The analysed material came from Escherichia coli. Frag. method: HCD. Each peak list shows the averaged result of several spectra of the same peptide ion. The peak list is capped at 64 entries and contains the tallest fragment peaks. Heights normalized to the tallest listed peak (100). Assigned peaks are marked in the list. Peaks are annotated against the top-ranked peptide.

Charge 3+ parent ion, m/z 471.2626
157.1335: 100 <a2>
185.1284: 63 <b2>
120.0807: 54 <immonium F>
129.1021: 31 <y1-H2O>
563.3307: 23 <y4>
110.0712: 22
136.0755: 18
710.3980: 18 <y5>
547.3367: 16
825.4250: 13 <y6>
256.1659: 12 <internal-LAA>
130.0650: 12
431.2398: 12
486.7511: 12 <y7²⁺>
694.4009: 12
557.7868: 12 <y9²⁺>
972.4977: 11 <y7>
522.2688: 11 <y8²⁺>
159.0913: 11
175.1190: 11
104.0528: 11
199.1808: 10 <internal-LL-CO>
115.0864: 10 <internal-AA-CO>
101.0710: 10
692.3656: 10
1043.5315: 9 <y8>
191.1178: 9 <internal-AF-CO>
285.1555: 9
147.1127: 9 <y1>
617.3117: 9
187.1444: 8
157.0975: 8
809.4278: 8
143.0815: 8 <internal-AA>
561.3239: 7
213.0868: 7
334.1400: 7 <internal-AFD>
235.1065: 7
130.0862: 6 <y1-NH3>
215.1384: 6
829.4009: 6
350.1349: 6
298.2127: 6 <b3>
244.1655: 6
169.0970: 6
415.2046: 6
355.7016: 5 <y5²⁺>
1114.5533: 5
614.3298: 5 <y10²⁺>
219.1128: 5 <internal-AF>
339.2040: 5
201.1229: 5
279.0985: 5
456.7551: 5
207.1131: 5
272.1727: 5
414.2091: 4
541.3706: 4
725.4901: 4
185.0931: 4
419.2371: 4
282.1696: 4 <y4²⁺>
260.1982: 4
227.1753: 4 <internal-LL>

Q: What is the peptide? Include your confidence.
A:
1. ALLAAFDFPF[Oxidation]RK [0.99]

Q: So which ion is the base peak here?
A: Ion a2 is the peak at m/z 157.1335: the first 2 residues (AL), charge 1+, minus CO.

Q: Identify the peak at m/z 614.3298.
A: Ion y10²⁺ is the peak at m/z 614.3298: the last 10 residues (LAAFDFPFRK), charge 2+.

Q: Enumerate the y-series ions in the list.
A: y1, y4, y5, y6, y7, y8, y9 and y10.